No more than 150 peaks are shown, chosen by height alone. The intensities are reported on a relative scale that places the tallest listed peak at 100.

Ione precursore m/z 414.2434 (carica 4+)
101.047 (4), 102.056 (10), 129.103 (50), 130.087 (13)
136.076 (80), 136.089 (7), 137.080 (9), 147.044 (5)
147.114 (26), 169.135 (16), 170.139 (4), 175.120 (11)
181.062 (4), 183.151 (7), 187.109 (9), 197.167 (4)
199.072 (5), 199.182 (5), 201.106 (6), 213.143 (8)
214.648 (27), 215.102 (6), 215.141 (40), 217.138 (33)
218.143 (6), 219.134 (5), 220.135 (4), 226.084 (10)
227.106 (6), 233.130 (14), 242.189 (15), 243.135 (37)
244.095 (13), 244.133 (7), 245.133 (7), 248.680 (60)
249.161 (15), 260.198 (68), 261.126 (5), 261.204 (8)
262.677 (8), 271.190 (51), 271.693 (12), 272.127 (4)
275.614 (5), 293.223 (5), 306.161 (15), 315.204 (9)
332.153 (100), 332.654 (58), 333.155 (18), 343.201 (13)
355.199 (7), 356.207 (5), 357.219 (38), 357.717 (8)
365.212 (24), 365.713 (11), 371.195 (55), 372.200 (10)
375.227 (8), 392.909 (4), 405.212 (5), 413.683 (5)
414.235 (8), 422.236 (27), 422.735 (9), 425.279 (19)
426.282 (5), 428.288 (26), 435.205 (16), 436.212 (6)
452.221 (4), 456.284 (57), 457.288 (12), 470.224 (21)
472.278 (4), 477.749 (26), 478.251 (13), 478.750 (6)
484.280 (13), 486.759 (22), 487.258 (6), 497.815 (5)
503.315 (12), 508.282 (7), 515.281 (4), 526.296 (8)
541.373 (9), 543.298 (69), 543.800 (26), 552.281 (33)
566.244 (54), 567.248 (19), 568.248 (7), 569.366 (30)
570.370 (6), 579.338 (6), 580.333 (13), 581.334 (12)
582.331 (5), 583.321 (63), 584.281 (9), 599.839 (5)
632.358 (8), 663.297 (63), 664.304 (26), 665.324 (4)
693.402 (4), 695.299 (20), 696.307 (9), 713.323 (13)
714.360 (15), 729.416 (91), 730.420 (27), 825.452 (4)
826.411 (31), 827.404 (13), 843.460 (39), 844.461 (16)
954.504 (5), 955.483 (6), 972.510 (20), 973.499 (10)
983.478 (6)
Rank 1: IKDVIIENPEKDLK
Conf.: 0.99
Elemental formula: C74H128N18O24; Error: +5.8 ppm; Share of listed intensity explained: 39%; Cleavages seen: 12 of 13; Source protein: Cytochrome-c3 hydrogenase, gamma subunit (DEACI_4123, A0A8S0X7G8); Organism: Acididesulfobacillus acetoxydans; Observed mass: 1652.944 Da; Residues whose order the peaks leave open: I1-K2
Explained peaks:
immonium E: 102.056
y_1-18: 129.103
y_1-17: 130.087
y_1: 147.114
b_2: 242.189
y_2: 260.198
y_2 iso1: 261.204
int(KDV): 343.201
int(PEK): 355.199
y_6-18^2+: 356.207
b_3: 357.219
y_6^2+: 365.212
y_6^2+ iso1: 365.713
y_3: 375.227
y_7^2+: 422.236
y_7^2+ iso1: 422.735
a_4: 428.288
b_4: 456.284
b_4 iso1: 457.288
int(PEKD): 470.224
y_8-18^2+: 477.749
y_8-18^2+ iso1: 478.251
y_8-18^2+ iso2: 478.750
y_8^2+: 486.759
y_8^2+ iso1: 487.258
y_4: 503.315
a_5: 541.373
y_9^2+: 543.298
y_9^2+ iso1: 543.800
b_5: 569.366
b_5 iso1: 570.370
y_10^2+: 599.839
y_5: 632.358
y_6: 729.416
y_6 iso1: 730.420
y_7-18: 825.452
y_7: 843.460
y_7 iso1: 844.461
y_8-18: 954.504
y_8-17: 955.483
y_8: 972.510

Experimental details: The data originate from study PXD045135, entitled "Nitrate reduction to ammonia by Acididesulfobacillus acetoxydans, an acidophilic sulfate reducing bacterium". The sample comes from Acididesulfobacillus acetoxydans. The sample: strain: DSM 29876; material: cells; medium: anoxic basal medium with glycerol and yeast extract; time: mid-exponential phase; treatment: sulfate as electron acceptor (20 mM sulfate). Proteins were cut into peptides with trypsin. Spectra were recorded on Orbitrap Exploris 480 using HCD fragmentation.